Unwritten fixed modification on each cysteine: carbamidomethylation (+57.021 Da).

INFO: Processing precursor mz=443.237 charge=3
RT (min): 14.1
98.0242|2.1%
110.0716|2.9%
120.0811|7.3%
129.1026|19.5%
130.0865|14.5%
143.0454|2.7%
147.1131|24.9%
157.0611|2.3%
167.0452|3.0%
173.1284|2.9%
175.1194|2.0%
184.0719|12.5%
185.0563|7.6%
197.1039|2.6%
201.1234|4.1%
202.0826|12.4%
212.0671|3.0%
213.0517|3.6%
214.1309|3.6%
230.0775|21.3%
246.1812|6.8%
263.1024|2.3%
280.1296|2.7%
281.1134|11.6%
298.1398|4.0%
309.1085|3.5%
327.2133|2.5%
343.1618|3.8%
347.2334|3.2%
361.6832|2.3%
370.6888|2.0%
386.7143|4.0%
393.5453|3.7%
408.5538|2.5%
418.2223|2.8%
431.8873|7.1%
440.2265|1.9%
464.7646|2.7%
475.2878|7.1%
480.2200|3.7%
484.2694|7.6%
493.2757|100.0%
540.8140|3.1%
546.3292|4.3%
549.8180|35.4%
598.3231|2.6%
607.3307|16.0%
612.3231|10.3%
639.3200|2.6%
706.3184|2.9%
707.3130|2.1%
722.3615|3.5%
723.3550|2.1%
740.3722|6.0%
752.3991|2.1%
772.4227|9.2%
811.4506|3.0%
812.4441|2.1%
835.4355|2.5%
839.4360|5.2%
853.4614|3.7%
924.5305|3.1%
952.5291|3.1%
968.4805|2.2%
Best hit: NDIGRPEAGATVK
Probability: 0.99
Modified residues: none; Monoisotopic mass: 1326.6892 Da; Explained intensity: 69%
Peak identities: [(147.1131, "y1"), (246.1812, "y2"), (347.2334, "y3"), (475.2878, "y5"), (546.3292, "y6"), (772.4227, "y8"), (386.7143, "y8^2"), (464.7646, "y9^2"), (493.2757, "y10^2"), (549.8180, "y11^2"), (607.3307, "y12^2"), (230.0775, "b2"), (343.1618, "b3"), (129.1026, "y1-H2O"), (130.0865, "y1-NH3"), (201.1234, "y4-NH3^2"), (484.2694, "y10-H2O^2"), (540.8140, "y11-H2O^2"), (598.3231, "y12-H2O^2"), (212.0671, "b2-H2O"), (213.0517, "b2-NH3"), (202.0826, "a2"), (214.1309, "int. GR"), (280.1296, "int. PEA-H2O"), (298.1398, "int. PEA"), (327.2133, "int. IGR"), (440.2265, "int. GRPE")]

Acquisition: Recorded for this sample: material: salivary glands (mature females); extract: soluble protein, trypsin digest. The proteins had been digested by trypsin. Run on Q Exactive Plus.